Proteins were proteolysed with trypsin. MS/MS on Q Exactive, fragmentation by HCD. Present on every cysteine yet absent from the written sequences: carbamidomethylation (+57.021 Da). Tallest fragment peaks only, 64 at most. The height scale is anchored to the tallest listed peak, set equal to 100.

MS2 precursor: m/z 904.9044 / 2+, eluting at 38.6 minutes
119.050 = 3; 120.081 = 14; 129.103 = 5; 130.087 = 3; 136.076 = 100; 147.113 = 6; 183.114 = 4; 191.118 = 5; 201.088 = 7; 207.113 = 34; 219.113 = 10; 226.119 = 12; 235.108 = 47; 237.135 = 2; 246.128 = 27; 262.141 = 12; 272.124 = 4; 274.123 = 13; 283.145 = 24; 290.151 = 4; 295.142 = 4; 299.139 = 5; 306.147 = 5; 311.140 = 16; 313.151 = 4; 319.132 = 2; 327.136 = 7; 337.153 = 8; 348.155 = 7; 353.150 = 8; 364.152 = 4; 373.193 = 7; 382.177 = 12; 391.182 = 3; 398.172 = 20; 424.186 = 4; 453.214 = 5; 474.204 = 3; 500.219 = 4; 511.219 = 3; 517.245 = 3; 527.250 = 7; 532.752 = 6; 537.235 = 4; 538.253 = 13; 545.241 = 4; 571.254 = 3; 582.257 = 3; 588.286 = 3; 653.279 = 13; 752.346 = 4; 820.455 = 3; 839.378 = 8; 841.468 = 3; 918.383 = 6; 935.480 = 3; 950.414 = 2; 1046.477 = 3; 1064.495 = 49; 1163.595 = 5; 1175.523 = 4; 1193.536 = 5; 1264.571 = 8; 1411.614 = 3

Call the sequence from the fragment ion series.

For the precursor at m/z 904.9044 in charge state 2+, the neutral mass is 1807.794 Da.

y series | from C-terminus | start H2O + H+ (19.018):
y1 147.113: +128.095 = K
y2 262.141: +115.028 = D
y3 391.182: +129.041 = E
y4 538.253: +147.071 = F
y5 653.279: +115.026 = D
y6 752.346: +99.067 = V
y7 839.378: +87.032 = S
y9 1064.495: +225.117 = maybe P + Q; order not shown
y10 1193.536: +129.041 = E
y11 1264.571: +71.035 = A
From: last y ion; to: whole peptide (MH+); difference: 544.23 = an unresolved gap

The b ions, taken from the N-terminus, build up from a proton (1.007):
b2 235.108: +234.101 = maybe A + Y, or F + S, or H + P; order not shown
b3 398.172: +163.064 = Y
b4 545.241: +147.069 = F

These singly charged ions give only part of the sequence: [234.101 Da]YFAE[225.117 Da]SVDFEDK.

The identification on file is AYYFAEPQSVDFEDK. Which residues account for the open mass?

234.101: AY, 234.100 by calculation
225.117: PQ, 225.111 by calculation
Its calculated mass is 1807.794 Da, and the precursor gives 1807.794.

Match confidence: 0.99
Marked peaks: y1 (147.113); y2 (262.141); y3 (391.182); y4 (538.253); y5 (653.279); y6 (752.346); y7 (839.378); y9 (1064.495); y9(2+) (532.752); y10 (1193.536); y11 (1264.571); b2 (235.108); b3 (398.172); b4 (545.241); y1-H2O (129.103); y1-NH3 (130.087); y8-NH3 (950.414); y9-H2O (1046.477); y10-H2O (1175.523); a2 (207.113); a4 (517.245); int FA-CO (191.118); int AE (201.088); int FA (219.113); int PQ (226.119); int YF-CO (283.145); int PQS-H2O (295.142); int YY-CO (299.139); int YF (311.140); int PQS (313.151); int YY (327.136); int FAE (348.155); int YFA (382.177); int YYF (474.204); int YFAE (511.219); int PQSVD (527.250); imm(F) (120.081); imm(Y) (136.076)